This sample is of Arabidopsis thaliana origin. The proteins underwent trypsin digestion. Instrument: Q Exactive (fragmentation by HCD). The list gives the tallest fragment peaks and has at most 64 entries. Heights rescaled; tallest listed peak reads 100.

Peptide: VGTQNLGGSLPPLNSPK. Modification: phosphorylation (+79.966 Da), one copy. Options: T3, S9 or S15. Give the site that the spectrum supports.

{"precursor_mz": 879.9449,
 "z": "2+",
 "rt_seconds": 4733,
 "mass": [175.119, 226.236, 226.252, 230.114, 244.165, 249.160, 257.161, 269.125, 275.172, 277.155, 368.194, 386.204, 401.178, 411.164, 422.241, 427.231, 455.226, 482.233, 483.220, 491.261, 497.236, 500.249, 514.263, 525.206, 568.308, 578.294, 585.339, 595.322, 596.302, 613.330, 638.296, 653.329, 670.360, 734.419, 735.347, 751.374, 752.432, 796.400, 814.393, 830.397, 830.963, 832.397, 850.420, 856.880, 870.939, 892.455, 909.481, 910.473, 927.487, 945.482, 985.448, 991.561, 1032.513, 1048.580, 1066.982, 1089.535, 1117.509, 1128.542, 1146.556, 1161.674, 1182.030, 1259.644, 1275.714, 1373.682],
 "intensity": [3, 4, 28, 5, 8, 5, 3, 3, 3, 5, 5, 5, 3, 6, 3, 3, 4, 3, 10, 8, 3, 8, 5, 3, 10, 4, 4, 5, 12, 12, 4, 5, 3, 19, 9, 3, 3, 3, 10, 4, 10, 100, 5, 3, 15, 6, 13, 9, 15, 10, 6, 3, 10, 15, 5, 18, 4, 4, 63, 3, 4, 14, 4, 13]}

y7 at 832.397, b10 at 927.487 and y8 at 945.482 can be explained by S15 but not by S9. The observation of y7 at 832.397, y10 at 1089.535 and y11 at 1146.556 is consistent with S15 and inconsistent with T3. Localized to S15: VGTQNLGGSLPPLNS[Phospho]PK.

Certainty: 0.99
Labelled peaks:
mz,ion
244.165,y2
411.164,y3
525.206,y4
638.296,y5
735.347,y6
832.397,y7
945.482,y8
1032.513,y9
1089.535,y10
1146.556,y11
1259.644,y12
1373.682,y13
751.374,y14(2+)
386.204,b4
500.249,b5
613.330,b6
927.487,b10
427.231,y4-98
734.419,y7-98
991.561,y10-98
1048.580,y11-98
1128.542,y11-18
1161.674,y12-98
1275.714,y13-98
368.194,b4-18
482.233,b5-18
483.220,b5-17
595.322,b6-18
596.302,b6-17
653.329,b7-17
796.400,b9-18
909.481,b10-18
585.339,a6
830.963,p-98(2+)
870.939,p-18(2+)
230.114,int TQ
401.178,int GTQN
422.241,int PPLN